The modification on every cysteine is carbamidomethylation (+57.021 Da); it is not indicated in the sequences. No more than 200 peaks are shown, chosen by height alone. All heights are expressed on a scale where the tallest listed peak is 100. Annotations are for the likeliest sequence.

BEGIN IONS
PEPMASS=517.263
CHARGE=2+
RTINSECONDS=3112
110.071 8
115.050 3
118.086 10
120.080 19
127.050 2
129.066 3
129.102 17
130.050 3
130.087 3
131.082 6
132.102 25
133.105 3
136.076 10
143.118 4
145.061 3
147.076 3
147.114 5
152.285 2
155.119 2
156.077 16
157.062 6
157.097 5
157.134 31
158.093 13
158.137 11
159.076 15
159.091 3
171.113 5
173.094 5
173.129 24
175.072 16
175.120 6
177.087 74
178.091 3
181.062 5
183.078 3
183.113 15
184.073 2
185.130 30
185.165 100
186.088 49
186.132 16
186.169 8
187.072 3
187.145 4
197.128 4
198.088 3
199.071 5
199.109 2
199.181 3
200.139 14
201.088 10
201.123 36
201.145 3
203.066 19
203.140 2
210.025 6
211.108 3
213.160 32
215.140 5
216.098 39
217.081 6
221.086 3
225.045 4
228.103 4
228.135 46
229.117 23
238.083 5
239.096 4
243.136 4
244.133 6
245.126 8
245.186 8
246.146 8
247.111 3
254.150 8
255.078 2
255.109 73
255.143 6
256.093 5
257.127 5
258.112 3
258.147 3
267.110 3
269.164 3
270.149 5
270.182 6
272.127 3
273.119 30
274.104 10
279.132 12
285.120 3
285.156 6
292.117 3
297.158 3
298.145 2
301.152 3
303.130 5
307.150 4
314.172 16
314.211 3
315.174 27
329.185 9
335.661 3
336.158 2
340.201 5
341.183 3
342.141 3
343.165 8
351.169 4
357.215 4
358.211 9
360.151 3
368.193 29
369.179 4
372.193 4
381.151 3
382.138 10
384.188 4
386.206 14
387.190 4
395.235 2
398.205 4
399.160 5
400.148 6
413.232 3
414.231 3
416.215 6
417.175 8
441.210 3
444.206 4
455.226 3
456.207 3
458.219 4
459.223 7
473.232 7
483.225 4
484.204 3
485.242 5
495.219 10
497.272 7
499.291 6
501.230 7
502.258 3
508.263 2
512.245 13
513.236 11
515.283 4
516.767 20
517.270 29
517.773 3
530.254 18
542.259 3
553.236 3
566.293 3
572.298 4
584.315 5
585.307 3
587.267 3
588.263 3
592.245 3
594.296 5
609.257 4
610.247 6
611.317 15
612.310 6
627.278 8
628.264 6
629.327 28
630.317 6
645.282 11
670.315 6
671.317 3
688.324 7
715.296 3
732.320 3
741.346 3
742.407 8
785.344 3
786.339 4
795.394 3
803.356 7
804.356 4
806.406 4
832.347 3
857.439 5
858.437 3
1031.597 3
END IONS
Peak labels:
ion	m/z
y2 +SA	177.087
y3 +D	292.117
b2 +VI	213.160
b3 +G	270.182
b4 +S	357.215
b5 +G	414.231
b6 +T	515.283
b7 +N	629.327
b8 +L	742.407
b9 +D	857.439
y2-H2O	159.076
y3-H2O	274.104
y4-H2O	387.190
y5-H2O	501.230
y9-H2O	803.356
b6-H2O	497.272
b7-H2O	611.317
a2	185.165
precursor-H2O²⁺	508.263
internal-GTN-H2O	255.109
internal-IGS	258.147
internal-GTN	273.119
internal-GSGT	303.130
internal-TNL	329.185
internal-SGTN	360.151
internal-GTNL	386.206
internal-TNLD	444.206
y2+i	178.091
a2+i	186.169
y9-H2O+i	804.356
b9+i	858.437
Best candidate: VIGSGTNLDSA - high
Modifications: none; Elemental formula: C42H72N12O18; Explained intensity: 29%; Bonds covered: 8 of 10; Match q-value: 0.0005; Measured neutral mass: 1032.511 Da

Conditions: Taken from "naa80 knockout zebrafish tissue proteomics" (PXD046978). The sample was obtained from Danio rerio. Recorded for this sample: material: gut; genotype: wild type. Digestion protease: trypsin. Acquisition: HCD on Orbitrap Exploris 480.